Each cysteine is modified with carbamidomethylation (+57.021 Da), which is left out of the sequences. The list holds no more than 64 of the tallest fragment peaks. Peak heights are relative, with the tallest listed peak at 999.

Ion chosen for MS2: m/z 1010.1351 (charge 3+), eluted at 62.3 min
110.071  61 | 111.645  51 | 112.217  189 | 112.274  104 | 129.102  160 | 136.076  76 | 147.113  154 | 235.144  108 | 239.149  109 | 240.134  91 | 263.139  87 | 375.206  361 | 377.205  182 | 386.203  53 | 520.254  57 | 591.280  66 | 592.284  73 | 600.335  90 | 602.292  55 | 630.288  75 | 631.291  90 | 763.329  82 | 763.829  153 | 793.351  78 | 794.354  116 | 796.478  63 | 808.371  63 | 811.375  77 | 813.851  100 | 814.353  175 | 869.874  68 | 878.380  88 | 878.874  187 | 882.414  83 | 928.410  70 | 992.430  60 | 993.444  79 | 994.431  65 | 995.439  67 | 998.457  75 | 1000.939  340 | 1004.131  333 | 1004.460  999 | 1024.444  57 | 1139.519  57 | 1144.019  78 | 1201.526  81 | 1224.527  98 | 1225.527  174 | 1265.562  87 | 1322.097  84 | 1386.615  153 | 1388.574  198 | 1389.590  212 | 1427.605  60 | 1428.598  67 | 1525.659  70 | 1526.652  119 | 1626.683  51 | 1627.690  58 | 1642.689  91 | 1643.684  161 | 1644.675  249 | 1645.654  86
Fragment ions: precursor-NH3+++ 1004.460; precursor-H2O+++ 1004.131; y1-H2O 129.102; y1 147.113; y12-NH3++ 763.829; y22++ 1386.615; y12-NH3 1526.652; y6-NH3 794.354; b2-H2O 239.149; b2-NH3 240.134; y5-NH3 631.291; y20++ 1265.562; y21++ 1322.097; y7 882.414; y19++ 1201.526; y8-H2O 993.444; y18++ 1144.019; y6 811.375; imm. Y 136.076; y12-H2O 1525.659; y8-NH3 isotope 995.439; y8-NH3 994.431; y4 520.254; y9 1139.519; b3 386.203
Suggested sequence: QKELQDMAQRQEEFQQEAYQNMQK [90%]
Share of listed intensity explained: 44% | Bond coverage: 10 of 23 | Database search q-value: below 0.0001 | Measured neutral mass: 3027.383 Da | Residues the ladder does not order: Q1-K2, M7-Q15, Q16-E17, Y19-Q20, N21-Q23

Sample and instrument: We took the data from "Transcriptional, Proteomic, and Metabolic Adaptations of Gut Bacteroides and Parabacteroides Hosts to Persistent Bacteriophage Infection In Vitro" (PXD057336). The peptides come from proteins digested with trypsin. Fragmentation was carried out by HCD, with Orbitrap Exploris 480 as the instrument.